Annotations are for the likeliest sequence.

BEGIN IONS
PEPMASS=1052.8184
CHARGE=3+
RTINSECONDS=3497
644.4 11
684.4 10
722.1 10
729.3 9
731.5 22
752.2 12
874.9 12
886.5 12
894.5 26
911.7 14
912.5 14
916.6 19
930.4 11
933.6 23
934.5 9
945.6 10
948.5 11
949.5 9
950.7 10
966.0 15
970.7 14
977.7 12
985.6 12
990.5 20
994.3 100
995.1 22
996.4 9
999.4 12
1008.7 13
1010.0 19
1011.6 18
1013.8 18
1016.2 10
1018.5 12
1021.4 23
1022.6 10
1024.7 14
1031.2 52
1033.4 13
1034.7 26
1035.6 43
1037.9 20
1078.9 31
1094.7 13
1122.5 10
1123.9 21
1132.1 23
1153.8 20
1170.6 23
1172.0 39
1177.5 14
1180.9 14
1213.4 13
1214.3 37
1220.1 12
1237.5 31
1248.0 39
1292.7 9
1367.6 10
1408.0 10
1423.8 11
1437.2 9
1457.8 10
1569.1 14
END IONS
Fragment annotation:
644.4: y6
731.5: y7 +S
894.5: y8 +Y
945.6: y16 2+
994.3: y17 2+ +P
1123.9: y20 2+ +AGM
1180.9: y21 2+ +N
1237.5: y22 2+ +L
684.4: b7
1170.6: b12
1132.1: b21 2+
1248.0: b23-H2O 2+
Sequences that fit:
1. NAVEQAALNAGMPTQQEM(+15.99)QAYYSSPVDAR, probability 85%
Modified residues: oxidation on M18
Formula: C132H206N38O48S2
Calculated mass: 3155.4288 Da
Precursor mass error: +1.4 ppm
Backbone bonds with an ion: 8 of 28
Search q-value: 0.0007
Organism: Butyrivibrio fibrisolvens
Measured neutral mass: 3155.433 Da
Stretches of unproven order: N1-A7, A10-M12, T14-Y21, S24-R29

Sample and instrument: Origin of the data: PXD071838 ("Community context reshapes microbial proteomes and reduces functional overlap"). Digestion protease: trypsin. MS2 fragmentation method: CID. Fragment m/z values are accurate only to about 0.5.